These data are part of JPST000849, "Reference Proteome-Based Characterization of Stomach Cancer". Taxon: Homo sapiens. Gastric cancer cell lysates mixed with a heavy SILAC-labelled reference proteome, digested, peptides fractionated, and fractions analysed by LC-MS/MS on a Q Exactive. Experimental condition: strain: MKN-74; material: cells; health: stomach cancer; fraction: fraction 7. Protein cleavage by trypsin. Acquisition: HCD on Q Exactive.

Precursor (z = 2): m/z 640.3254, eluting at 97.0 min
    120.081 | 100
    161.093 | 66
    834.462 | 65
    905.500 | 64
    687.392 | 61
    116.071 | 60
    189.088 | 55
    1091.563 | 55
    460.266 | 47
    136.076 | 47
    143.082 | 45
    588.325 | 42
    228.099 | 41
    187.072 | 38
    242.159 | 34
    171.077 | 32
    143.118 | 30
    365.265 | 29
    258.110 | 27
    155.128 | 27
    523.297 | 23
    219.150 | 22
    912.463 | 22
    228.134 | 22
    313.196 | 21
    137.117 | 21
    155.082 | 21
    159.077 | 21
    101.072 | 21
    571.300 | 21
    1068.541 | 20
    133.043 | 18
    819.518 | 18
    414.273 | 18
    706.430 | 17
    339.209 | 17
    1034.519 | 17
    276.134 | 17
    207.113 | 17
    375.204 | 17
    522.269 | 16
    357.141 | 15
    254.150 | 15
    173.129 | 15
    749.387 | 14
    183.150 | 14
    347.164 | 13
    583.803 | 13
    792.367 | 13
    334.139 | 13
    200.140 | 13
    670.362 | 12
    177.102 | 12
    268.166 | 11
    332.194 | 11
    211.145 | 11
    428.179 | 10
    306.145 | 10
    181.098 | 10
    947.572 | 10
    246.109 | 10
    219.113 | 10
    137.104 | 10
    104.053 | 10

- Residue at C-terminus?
  It is lysine (K).

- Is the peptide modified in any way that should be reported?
  Yes, this peptide carries a heavy SILAC label on K12.

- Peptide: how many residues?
  12 residues long.

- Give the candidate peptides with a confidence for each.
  {"STGEAFVQFASK[Label:13C(6)15N(2)]": "very high, 99%"}

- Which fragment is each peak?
  101.072  imm(Q)
120.081  imm(F)
137.117  y1-H2O
155.128  y1
159.077  TG internal
161.093  a2
171.077  b2-H2O
187.072  GE internal
189.088  b2
200.140  VQ-CO internal
219.113  AF internal
228.099  b3-H2O
228.134  VQ internal
242.159  y2
246.109  b3
258.110  GEA internal
276.134  QF internal
306.145  FAS internal
313.196  y3
357.141  b4-H2O
375.204  FVQ internal
428.179  b5-H2O
460.266  y4
522.269  FVQF internal
571.300  y5-NH3
588.325  y5
670.362  y6-NH3
687.392  y6
834.462  y7
905.500  y8
1091.563  y10